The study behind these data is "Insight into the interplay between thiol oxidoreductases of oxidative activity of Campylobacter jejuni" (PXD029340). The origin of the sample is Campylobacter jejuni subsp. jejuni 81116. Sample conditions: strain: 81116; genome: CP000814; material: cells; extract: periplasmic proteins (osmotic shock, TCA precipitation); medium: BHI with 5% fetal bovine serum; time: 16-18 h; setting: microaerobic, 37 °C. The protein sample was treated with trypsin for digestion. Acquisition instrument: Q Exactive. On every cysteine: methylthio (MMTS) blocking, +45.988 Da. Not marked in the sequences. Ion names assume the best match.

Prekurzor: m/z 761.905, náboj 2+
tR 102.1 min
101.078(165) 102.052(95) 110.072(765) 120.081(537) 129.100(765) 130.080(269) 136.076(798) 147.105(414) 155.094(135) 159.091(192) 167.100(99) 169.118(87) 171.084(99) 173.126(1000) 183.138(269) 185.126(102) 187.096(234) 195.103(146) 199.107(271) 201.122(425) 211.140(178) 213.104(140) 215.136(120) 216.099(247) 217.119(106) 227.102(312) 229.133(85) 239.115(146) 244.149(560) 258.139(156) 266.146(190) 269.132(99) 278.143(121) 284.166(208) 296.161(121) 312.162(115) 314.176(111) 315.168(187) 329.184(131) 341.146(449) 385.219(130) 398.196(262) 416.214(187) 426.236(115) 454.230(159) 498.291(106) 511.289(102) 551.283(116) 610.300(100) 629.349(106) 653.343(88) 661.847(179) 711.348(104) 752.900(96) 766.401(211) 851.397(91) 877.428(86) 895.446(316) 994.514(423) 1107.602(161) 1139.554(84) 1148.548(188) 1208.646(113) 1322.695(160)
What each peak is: y3 +THK at 385.219; y5 +ML at 629.349; y6 +H at 766.401; y7 +E at 895.446; y8 +V at 994.514; y9 +L at 1107.602; y10 +T at 1208.646; y11 +N at 1322.695; y11^2+ at 661.847; b2 +SI at 201.122; b3 +N at 315.168; b4 +T at 416.214; y11-NH3^2+ at 653.343; b5-H2O at 511.289; a2 at 173.126; p-H2O^2+ at 752.900; int INT at 329.184; immonium H at 110.072
Candidates, best first: {"SINTLVEHMLTHK": "confident"}
Molecular formula: C66H111N19O20S | Monoisotopic mass: 1521.7973 Da | Bonds covered: 8 of 12 | Protein's organism: Campylobacter jejuni | Observed mass: 1521.795 Da | Residues the ladder does not order: S1-I2, M9-L10, T11-K13